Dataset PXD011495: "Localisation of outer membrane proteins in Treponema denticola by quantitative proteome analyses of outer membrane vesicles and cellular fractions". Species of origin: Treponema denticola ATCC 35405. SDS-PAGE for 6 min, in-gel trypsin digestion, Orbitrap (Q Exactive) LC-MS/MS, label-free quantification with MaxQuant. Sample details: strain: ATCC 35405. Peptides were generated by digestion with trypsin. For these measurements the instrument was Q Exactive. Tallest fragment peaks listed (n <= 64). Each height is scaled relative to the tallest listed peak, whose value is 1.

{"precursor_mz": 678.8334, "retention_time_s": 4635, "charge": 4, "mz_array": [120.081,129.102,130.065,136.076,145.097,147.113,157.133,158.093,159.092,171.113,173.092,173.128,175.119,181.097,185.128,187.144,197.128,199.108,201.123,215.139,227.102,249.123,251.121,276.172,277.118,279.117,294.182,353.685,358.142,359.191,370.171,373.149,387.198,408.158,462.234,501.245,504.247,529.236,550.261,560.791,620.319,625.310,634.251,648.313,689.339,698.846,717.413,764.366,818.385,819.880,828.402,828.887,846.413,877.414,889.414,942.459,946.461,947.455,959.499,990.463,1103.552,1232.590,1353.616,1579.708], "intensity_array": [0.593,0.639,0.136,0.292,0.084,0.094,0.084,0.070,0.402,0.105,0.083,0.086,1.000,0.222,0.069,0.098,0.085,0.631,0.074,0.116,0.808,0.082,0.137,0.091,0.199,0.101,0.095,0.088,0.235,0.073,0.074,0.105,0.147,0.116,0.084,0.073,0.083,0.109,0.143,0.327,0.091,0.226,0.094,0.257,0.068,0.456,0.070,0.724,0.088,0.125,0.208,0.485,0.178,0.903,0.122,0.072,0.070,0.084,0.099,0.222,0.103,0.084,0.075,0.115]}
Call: FKGEWPTLPEMFEITAERYPDR (confidence 0.98)
PTMs: none
Molecular formula: C125H182N30O36S
Calculated monoisotopic mass: 2711.3054 Da
Precursor mass error: -0.3 ppm
Intensity explained: 85%
Bond coverage: 15 of 21
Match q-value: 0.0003
Protein: Long-chain-fatty-acid--CoA ligase, putative (TDE_0942, Q73P57)
Taxon: Treponema denticola
Precursor neutral mass: 2711.304 Da
Ion assignments: 120.081 is F immonium; 136.076 is Y immonium; 145.097 is TA-CO internal; 158.093 is y1-NH3; 159.092 is W immonium; 171.113 is PT-CO internal; 173.092 is TA internal; 175.119 is y1; 181.097 is PT-H2O internal; 187.144 is TL-CO internal; 197.128 is TL-H2O internal; 199.108 is PT internal; 215.139 is TL internal; 227.102 is PE internal; 249.123 is FE-CO internal; 251.121 is MF-CO internal; 276.172 is b2; 277.118 is FE internal; 279.117 is MF internal; 353.685 is y5²⁺; 358.142 is PEM internal; 370.171 is y3-NH3; 373.149 is GEW internal; 387.198 is y3; 408.158 is EMF internal; 462.234 is b4; 501.245 is KGEW internal; 504.247 is y8²⁺; 550.261 is y4; 560.791 is y9²⁺; 620.319 is a5; 625.310 is y10²⁺; 634.251 is PEMFE internal; 648.313 is b5; 689.339 is y5-NH3; 698.846 is y11²⁺; 764.366 is y12²⁺; 818.385 is y6-NH3; 819.880 is y13-H2O²⁺; 828.402 is b7-H2O; 828.887 is y13²⁺; 846.413 is b7; 877.414 is y14²⁺; 889.414 is y7-NH3; 959.499 is b8; 990.463 is y8-NH3; 1103.552 is y9-NH3; 1232.590 is y10-NH3